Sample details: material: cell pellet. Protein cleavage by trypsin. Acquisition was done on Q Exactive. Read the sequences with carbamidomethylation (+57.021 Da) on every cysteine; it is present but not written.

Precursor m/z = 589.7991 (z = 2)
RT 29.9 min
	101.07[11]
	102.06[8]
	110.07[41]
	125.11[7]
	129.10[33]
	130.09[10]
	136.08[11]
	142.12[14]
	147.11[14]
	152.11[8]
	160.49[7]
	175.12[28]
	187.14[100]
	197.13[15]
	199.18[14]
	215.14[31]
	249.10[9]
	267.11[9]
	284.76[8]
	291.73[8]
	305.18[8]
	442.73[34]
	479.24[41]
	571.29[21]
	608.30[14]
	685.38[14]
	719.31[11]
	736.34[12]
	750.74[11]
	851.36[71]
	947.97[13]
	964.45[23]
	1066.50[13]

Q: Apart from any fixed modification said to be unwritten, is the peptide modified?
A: No, there is none to report.

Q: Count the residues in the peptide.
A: 11 residues long.

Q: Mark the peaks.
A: y1 at 147.11 | y3 at 305.18 | y5 at 479.24 | y6 at 608.30 | y7 at 736.34 | y8 at 851.36 | y9 at 964.45 | b2 at 215.14 | y1-H2O at 129.10 | y1-NH3 at 130.09 | y7-NH3 at 719.31 | b2-H2O at 197.13 | a2 at 187.14 | imm(Q) at 101.07 | imm(E) at 102.06

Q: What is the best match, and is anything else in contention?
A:
- LTIDQESSGTK: secure

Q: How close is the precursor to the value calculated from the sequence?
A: The error is +0.8 ppm, given a calculated m/z of 589.7986.

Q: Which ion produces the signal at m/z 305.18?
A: mz=305.18; ion=y3; description=the last 3 residues (GTK), charge 1+